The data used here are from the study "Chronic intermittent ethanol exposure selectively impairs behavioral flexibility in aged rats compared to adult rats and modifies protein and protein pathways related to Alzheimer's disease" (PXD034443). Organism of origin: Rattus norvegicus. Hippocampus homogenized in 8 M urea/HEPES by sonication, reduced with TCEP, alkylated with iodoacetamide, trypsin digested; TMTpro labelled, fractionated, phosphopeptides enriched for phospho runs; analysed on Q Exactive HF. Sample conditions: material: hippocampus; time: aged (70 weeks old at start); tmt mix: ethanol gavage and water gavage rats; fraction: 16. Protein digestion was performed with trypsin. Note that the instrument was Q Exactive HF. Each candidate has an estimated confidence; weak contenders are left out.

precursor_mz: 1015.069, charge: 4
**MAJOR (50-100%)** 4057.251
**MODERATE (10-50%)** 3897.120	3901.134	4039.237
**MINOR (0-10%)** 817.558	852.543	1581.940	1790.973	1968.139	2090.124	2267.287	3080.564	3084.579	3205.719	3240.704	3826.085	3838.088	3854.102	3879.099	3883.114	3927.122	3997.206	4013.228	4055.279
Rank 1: no reliable match
Precursor neutral mass: 4056.247 Da